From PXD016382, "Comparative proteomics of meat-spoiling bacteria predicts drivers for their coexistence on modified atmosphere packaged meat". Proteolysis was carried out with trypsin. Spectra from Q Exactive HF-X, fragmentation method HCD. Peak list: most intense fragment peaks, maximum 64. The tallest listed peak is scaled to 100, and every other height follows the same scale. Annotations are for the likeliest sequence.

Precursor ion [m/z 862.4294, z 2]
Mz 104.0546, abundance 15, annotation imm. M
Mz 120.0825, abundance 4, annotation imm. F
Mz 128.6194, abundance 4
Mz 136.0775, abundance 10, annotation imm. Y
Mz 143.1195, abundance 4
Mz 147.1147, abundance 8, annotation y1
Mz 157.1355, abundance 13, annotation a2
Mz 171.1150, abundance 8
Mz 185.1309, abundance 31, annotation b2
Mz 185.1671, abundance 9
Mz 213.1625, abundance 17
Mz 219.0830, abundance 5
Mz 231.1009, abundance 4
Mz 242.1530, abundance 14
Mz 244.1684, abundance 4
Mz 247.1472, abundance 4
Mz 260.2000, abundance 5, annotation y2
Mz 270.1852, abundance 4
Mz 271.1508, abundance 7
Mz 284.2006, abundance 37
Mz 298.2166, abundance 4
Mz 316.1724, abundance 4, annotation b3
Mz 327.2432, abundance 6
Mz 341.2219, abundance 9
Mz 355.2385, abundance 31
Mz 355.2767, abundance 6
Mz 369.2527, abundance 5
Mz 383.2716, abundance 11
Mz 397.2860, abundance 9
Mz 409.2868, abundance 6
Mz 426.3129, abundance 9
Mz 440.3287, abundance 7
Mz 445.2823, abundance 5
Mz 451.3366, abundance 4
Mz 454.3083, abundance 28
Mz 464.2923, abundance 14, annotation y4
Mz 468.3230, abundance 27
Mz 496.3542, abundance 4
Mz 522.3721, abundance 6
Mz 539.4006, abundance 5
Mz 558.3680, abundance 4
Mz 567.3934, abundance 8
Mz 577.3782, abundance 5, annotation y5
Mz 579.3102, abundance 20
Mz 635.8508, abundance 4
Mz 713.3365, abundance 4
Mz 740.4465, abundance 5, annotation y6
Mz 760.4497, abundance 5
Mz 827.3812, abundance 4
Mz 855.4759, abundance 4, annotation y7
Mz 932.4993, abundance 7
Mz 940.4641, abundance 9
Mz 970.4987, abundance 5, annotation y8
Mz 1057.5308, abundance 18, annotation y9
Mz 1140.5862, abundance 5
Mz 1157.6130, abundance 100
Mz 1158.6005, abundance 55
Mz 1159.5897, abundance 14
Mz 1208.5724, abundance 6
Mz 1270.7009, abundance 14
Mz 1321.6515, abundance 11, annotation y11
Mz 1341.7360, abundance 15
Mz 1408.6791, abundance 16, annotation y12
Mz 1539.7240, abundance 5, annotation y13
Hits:
  IAMSYTSDDYIGFLK 99%
Modifications: none
Elemental formula: C79H118N16O25S
Precursor error: +15.5 ppm
Explained intensity: 23%
Backbone bonds with an ion: 11 of 14
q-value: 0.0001
Protein's organism: Leuconostoc gasicomitatum
Measured neutral mass: 1722.844 Da
Order not fixed by the main ion series: I1-A2, Y5-T6, G12-F13
Probably mixed in: LVAVALPQGDMALNIAK, charge 2, m/z 862.50; its peaks: b2 = 213.1625, b3 = 284.2006, b4 = 383.2716, y4 = 445.2823, b5 = 454.3083, y5 = 558.3680, b6 = 567.3934, y7 = 760.4497, y9 = 932.4993, y11 = 1157.6130, y12 = 1270.7009, y13 = 1341.7360